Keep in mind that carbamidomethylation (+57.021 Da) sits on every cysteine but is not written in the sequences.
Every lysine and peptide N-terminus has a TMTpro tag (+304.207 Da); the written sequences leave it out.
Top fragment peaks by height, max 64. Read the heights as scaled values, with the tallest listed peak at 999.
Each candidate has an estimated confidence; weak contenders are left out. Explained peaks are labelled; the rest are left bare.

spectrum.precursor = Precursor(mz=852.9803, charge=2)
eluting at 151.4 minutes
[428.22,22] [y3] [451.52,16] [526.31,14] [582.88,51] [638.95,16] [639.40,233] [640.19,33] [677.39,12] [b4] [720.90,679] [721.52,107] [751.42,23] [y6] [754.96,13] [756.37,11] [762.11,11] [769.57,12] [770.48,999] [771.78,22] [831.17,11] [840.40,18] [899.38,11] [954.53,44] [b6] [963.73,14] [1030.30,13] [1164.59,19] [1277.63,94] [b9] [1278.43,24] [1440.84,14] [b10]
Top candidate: SATIYNPIIYVF (prob. 90%)
Elemental formula: C77[13C]7H126N14[15N]2O21
Precursor error: +0.1 ppm
Matched intensity: 8%
Protein: Medium-wave-sensitive opsin 1 (Opn1mw, O35599)
Residues: 308-319
Precursor neutral mass: 1703.946 Da
Peptide ends: one end was not made by the enzyme
Residues whose order the peaks leave open: S1-I4, Y5-N6, P7-I9, V11-F12

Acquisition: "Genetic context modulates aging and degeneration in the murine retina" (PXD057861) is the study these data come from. Organism(s): Mus musculus. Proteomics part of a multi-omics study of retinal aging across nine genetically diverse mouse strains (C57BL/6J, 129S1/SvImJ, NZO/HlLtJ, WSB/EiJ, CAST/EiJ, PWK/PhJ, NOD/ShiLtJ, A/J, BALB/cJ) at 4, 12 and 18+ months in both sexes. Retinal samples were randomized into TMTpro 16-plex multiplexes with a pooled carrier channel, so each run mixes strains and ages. Conditions of this sample: material: retina; mixed conditions: nine mouse strains at 4, 12 and 18 months, both sexes, plus pooled carrier channel. Protease used: trypsin. The spectra come from Orbitrap Eclipse, and fragmentation was by CID. The fragment scans are low resolution (about ±0.5 m/z).